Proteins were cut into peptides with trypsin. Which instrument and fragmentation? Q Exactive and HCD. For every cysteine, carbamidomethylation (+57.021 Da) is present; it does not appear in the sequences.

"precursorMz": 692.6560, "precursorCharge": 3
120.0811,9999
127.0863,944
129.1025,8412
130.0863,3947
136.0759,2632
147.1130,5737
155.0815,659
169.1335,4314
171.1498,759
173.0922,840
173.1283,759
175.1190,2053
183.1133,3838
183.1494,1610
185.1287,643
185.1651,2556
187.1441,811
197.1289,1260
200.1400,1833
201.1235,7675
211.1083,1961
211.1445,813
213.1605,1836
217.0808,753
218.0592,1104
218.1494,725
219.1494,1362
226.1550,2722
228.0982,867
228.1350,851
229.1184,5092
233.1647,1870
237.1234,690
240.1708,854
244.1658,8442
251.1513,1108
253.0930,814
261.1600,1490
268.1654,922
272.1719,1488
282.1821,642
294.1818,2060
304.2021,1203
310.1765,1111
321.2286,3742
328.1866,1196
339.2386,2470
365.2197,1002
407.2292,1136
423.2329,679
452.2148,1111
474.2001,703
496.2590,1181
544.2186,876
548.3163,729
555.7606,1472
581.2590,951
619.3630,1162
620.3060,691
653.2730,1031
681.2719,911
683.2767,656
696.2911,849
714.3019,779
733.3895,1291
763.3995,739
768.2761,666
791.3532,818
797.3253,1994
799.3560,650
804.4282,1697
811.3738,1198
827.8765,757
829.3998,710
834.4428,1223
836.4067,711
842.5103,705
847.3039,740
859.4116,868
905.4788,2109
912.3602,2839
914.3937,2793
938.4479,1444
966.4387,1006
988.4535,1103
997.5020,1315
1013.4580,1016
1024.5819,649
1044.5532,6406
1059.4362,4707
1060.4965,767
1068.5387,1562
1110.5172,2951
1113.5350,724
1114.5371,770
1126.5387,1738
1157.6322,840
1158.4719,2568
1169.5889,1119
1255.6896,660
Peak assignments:
* 120.0811 = immonium F
* 129.1025 = y1-H2O
* 147.1130 = y1
* 130.0863 = y1-NH3
* 183.1133 = y3++
* 1110.5172 = y10
* 914.3937 = y8
* 294.1818 = y2
* 555.7606 = y10++
* 938.4479 = a9
* 811.3738 = b8-H2O
* 496.2590 = y4
* 1013.4580 = y9
* 966.4387 = b9
* 365.2197 = y3
* 268.1654 = b3-H2O
* 173.0922 = b2
* 423.2329 = b4
* 155.0815 = b2-H2O
* 799.3560 = y7
Proposed sequence: ATLHDGSFHPVDSSEMAFK [high, 99%]
Mods: none; Precursor mass error: +2.1 ppm; Cleavages seen: 10 of 18; Neutral mass: 2074.946 Da